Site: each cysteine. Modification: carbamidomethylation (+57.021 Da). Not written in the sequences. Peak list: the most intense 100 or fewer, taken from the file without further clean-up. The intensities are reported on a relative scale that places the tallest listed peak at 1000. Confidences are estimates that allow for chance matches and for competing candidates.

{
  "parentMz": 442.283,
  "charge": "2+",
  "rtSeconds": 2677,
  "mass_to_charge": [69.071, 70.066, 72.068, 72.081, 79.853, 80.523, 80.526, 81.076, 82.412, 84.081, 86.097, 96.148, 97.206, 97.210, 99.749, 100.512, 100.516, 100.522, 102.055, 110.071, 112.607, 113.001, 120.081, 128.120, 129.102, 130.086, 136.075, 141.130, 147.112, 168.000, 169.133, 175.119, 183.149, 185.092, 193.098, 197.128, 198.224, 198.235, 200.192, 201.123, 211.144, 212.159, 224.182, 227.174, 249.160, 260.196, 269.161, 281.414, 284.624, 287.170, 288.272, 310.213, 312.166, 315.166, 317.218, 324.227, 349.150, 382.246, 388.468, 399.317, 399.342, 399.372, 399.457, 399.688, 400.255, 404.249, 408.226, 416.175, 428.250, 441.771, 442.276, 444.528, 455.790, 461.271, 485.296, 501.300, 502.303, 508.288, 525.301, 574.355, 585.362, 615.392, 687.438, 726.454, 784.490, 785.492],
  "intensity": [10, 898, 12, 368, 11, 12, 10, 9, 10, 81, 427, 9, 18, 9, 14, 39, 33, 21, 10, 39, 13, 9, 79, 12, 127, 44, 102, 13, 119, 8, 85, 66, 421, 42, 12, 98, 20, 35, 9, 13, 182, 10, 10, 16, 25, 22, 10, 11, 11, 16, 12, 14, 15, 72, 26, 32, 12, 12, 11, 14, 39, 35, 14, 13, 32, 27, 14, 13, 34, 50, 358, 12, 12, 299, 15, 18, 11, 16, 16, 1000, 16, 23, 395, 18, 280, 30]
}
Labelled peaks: 147.11 y1+ +K, 260.20 y2+ +L, 317.22 y3+ +G, 404.25 y4+ +S, 461.27 y5+ +G, 574.36 y6+ +I, 687.44 y7+ +I, 784.49 y8+ +P, 197.13 b2+ +VP, 310.21 b3+ +I, 129.10 y1-H2O+, 130.09 y1-NH3+, 169.13 a2+, 183.15 internal PI-CO, 211.14 internal PI, 227.17 internal II, 315.17 internal IGSG, 324.23 internal PII, 525.30 internal PIIGSG, 70.07 P immonium, 72.08 V immonium, 84.08 K-NH3 immonium, 86.10 L/I immonium, 785.49 y8+ isotope
Proposed peptide: VPIIGSGLK
ID confidence: very high
PTMs: none; Matched intensity: 76%; Cleavages seen: 8 of 8; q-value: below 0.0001; Source protein: Reticulon-like protein (A0A3Q0KD50); Location: 201-209; Measured neutral mass: 882.551 Da; Stretches of unproven order: none

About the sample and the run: Sample organism: Schistosoma mansoni. Recorded for this sample: material: esophageal fragment of adult worm; time: adult, 45 days after mouse infection. For digestion, trypsin was used. The mass spectrometer was Q Exactive HF.